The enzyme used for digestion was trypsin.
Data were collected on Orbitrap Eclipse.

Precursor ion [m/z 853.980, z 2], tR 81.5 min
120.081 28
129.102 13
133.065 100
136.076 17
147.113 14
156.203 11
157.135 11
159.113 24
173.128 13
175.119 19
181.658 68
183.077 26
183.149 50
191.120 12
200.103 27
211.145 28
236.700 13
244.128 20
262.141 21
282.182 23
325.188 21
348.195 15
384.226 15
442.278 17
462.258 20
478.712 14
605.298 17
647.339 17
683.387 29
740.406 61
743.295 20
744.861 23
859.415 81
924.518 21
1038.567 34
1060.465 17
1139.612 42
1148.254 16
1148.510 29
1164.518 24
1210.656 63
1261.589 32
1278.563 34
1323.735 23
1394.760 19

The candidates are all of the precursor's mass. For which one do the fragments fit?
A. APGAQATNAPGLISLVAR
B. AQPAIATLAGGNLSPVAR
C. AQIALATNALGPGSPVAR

Answer: C

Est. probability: 0.99
Fragment assignments: 175.119 y1, 183.077 b2-NH3, 200.103 b2, 325.188 internal LGPG, 384.226 b4, 442.278 y4, 683.387 y7, 740.406 y8, 924.518 y10, 1038.567 y11, 1139.612 y12, 1210.656 y13, 1323.735 y14, 1394.760 y15